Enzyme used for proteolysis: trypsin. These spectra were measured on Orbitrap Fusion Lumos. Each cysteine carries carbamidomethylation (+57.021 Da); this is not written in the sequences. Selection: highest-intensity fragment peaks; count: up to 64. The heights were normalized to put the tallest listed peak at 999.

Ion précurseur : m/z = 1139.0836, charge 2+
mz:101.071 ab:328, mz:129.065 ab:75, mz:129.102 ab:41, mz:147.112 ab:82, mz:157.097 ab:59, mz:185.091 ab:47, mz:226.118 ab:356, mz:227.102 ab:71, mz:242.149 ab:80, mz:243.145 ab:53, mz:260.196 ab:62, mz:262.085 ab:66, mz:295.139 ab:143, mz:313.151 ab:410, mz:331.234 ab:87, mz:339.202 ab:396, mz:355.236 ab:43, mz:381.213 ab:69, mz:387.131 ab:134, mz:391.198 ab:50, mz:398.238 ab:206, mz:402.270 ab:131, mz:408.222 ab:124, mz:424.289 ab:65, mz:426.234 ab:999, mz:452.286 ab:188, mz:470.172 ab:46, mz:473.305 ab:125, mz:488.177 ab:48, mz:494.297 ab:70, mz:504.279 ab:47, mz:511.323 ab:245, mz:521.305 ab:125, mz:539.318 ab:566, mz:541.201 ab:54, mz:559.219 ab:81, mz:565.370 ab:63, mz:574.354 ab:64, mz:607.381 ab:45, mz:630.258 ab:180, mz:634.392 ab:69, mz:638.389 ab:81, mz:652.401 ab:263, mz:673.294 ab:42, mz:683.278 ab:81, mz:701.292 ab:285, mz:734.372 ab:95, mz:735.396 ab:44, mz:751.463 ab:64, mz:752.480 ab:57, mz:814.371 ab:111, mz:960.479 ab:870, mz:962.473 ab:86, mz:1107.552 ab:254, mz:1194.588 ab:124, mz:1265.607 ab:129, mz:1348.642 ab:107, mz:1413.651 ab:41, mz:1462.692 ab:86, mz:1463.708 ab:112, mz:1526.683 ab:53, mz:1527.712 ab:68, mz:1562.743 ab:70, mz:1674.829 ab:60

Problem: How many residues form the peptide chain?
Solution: 21 residues.

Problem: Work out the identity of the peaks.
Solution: 147.112 y1; 260.196 y2; 331.234 y3; 402.270 y4; 473.305 y5; 574.354 y6; 734.372 y7; 960.479 y9; 1107.552 y10; 1194.588 y11; 1265.607 y12; 1526.683 y14; 185.091 b2; 313.151 b3; 426.234 b4; 539.318 b5; 652.401 b6; 751.463 b7; 129.102 y1-H2O; 1462.692 y14-CH4SO; 295.139 b3-H2O; 408.222 b4-H2O; 521.305 b5-H2O; 634.392 b6-H2O; 157.097 a2; 398.238 a4; 511.323 a5; 226.118 int. PQ; 227.102 int. PE; 242.149 int. QL; 262.085 int. NM[Oxidation]; 339.202 int. PQL; 355.236 int. QLI; 387.131 int. PEC; 452.286 int. PQLI; 488.177 int. PECT; 559.219 int. PECTA; 565.370 int. PQLIL; 630.258 int. PECTAA; 101.071 Imm-Q; 1463.708 y14-CH4SO iso1

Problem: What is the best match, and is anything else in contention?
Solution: SPQLILVNM[Oxidation]ASFPECTAAAIK
Est. probability: 99%

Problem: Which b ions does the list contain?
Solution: b2, b3, b4, b5, b6 and b7.

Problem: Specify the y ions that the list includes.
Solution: y1, y2, y3, y4, y5, y6, y7, y9, y10, y11, y12 and y14.

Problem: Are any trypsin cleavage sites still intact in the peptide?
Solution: No missed sites.